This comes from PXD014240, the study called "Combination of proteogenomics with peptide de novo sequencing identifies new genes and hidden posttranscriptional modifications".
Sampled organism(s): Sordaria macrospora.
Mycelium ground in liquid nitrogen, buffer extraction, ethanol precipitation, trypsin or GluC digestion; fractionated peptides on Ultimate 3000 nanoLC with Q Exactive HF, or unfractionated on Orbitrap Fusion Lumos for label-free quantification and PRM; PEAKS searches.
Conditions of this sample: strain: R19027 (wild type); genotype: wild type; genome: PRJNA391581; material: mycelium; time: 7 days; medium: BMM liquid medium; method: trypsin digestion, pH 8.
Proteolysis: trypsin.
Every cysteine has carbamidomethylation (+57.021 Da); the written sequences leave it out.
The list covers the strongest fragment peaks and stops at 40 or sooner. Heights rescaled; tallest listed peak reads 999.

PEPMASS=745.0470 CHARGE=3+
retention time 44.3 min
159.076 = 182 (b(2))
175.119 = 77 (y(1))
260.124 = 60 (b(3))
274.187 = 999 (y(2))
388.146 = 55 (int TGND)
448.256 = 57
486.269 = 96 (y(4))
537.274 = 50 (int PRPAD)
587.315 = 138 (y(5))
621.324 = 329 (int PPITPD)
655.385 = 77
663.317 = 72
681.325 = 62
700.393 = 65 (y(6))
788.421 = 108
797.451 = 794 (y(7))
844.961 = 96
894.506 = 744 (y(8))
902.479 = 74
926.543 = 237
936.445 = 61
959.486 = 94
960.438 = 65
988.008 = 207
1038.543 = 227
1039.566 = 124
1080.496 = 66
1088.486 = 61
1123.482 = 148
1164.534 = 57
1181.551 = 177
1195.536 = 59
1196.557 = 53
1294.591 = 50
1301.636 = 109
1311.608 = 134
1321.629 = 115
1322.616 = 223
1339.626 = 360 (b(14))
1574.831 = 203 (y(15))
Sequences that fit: {"SATGNDLPRPADGSPPITPDVR": "confident"}
Modifications: none; Formula: C94H153N29O34; Calculated monoisotopic mass: 2232.1135 Da; Intensity explained: 60%; Species: Sordaria macrospora; Order taken from the database: S1-A2, G4-L7, P8-S14, P19-D20